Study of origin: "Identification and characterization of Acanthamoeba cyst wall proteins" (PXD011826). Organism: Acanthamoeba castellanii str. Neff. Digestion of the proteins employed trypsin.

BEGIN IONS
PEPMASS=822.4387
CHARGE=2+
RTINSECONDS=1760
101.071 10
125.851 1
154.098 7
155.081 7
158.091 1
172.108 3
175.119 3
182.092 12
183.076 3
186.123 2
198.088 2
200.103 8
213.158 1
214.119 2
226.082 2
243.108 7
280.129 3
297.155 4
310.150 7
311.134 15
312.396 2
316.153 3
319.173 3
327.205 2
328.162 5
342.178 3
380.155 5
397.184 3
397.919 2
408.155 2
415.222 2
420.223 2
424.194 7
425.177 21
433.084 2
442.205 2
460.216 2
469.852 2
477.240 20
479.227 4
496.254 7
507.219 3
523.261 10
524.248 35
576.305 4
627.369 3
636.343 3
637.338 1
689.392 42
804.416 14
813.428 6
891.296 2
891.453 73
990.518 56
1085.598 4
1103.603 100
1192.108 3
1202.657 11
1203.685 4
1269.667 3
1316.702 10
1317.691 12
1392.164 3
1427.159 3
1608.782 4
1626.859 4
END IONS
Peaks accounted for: 101.071 -> a(1) | 158.091 -> y(1)-NH3 | 172.108 -> a(2) | 175.119 -> y(1) | 182.092 -> b(2)-H2O | 183.076 -> b(2)-NH3 | 186.123 -> internal-NV-CO | 200.103 -> b(2) | 213.158 -> internal-VL | 214.119 -> internal-NV | 243.108 -> internal-QN | 310.150 -> b(3)-H2O | 311.134 -> b(3)-NH3 | 316.153 -> internal-SDL | 319.173 -> y(3) | 328.162 -> b(3) | 342.178 -> internal-QNV | 420.223 -> y(4) | 424.194 -> b(4)-H2O | 425.177 -> b(4)-NH3 | 442.205 -> b(4) | 460.216 -> y(5)-NH3 | 477.240 -> y(5) | 523.261 -> b(5)-H2O | 524.248 -> b(5)-NH3 | 576.305 -> y(6) | 636.343 -> b(6)-H2O | 637.338 -> b(6)-NH3 | 689.392 -> y(7) | 804.416 -> y(8) | 813.428 -> parent-H2O++ | 891.453 -> y(9) | 990.518 -> y(10) | 1085.598 -> y(11)-H2O | 1103.603 -> y(11) | 1202.657 -> y(12) | 1316.702 -> y(13)
Peptide call: QAQNVLVSDLVGTSGR 99%
Modified residues: none | Theoretical neutral mass: 1642.8638 Da | Explained intensity: 83% | Bond coverage: 13 of 15 | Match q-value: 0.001 | Source protein: Uncharacterized protein (ACA1_149440, L8HEE2) | Residues: 36-51 | Protein's organism: Acanthamoeba castellanii | Precursor neutral mass: 1642.863 Da | Peptide ends: one end was not made by the enzyme | Stretches of unproven order: Q1-A2, S14-G15